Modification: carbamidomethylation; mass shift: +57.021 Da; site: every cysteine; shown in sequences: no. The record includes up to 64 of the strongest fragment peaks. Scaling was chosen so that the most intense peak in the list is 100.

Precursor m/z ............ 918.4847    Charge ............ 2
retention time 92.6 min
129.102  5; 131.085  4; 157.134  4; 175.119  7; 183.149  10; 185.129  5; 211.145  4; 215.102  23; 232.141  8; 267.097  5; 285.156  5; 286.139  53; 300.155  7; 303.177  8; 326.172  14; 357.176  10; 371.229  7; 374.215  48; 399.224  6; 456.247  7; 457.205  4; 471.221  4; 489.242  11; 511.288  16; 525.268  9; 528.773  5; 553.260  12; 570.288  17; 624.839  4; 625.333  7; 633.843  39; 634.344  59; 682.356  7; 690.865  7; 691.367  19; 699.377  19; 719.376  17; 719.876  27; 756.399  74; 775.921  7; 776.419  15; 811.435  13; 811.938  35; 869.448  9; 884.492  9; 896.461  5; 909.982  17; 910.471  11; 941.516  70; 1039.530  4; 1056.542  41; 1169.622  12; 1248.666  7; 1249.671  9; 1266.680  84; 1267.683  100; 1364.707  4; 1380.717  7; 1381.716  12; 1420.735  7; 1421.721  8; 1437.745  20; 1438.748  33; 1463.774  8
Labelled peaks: y1 (175.119) | y2 (232.141) | y3 (303.177) | y4 (374.215) | y5 (489.242) | y7 (699.377) | y8 (756.399) | y9 (884.492) | y10 (941.516) | y11 (1056.542) | y11^2+ (528.773) | y12 (1169.622) | y13 (1266.680) | y13^2+ (633.843) | y14 (1380.717) | y14^2+ (690.865) | y15 (1437.745) | y15^2+ (719.376) | y16^2+ (775.921) | y17^2+ (811.435) | b2 (215.102) | b3 (286.139) | b4 (399.224) | b5 (456.247) | b6 (570.288) | y7-NH3 (682.356) | y13-H2O (1248.666) | y13-H2O^2+ (624.839) | y13-NH3^2+ (625.333) | b6-NH3 (553.260) | a4 (371.229) | internal AL-CO (157.134) | internal PI-CO (183.149) | internal AL (185.129) | internal PI (211.145) | internal LGN (285.156) | internal DAL (300.155) | internal PID (326.172) | internal DALG (357.176) | internal PIDGK (511.288) | internal PIDAAG (525.268) | y13^2+ isotope (634.344) | y15^2+ isotope (719.876) | y13-H2O isotope (1249.671) | y13 isotope (1267.683) | y14 isotope (1381.716) | y15 isotope (1438.748)
Candidate peptides:
1. VDALGNPIDGKGPIDAAGR (secure, 99%)
Calculated monoisotopic mass: 1834.9537 Da
Share of listed intensity explained: 86%
Cleavages seen: 16 of 18
Source protein: ATP synthase subunit alpha, mitochondrial (ATP1, P07251)
Protein positions: 145-163
Measured neutral mass: 1834.955 Da

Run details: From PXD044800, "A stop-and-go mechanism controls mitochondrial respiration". Sample source (organism): Saccharomyces cerevisiae. Enzyme used for proteolysis: trypsin. Mass spectrometer: Orbitrap Exploris 480.